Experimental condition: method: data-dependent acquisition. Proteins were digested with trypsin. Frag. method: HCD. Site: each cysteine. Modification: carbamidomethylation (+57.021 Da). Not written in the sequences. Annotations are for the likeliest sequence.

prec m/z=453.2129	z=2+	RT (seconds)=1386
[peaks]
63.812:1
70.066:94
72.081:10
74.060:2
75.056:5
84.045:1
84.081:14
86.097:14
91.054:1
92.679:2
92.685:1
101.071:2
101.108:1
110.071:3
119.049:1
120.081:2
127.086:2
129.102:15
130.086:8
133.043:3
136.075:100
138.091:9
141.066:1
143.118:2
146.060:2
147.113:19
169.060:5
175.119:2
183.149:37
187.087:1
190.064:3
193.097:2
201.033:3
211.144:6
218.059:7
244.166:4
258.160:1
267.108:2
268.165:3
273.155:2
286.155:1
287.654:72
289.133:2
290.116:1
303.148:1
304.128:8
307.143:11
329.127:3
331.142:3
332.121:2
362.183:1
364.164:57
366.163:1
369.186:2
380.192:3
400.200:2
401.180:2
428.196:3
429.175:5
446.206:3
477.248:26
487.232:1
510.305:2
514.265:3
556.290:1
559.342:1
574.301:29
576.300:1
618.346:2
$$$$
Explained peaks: 147.11: y1, 307.14: y2, 364.16: y3, 477.25: y4, 574.30: y5, 287.65: y5(2+), 369.19: y6(2+), 169.06: b2, 332.12: b3, 429.18: b4, 129.10: y1-18, 130.09: y1-17, 289.13: y2-18, 290.12: y2-17, 84.05: a1, 141.07: a2, 304.13: a3, 401.18: a4, 183.15: PI-28 internal, 190.06: GC-28 internal, 211.14: PI internal, 218.06: GC internal, 268.17: PIG internal, 331.14: IGC internal, 428.20: PIGC internal, 70.07: immonium P, 84.08: immonium K-17, 86.10: immonium L/I, 101.07: immonium Q, 101.11: immonium K, 133.04: immonium C(cam), 136.08: immonium Y
Likeliest peptide: [-17.0265]-QGYPIGCK [0.99]
Elemental formula: C40H60N10O12S; Precursor mass error: -0.0 ppm; Cleavages seen: 6 of 7; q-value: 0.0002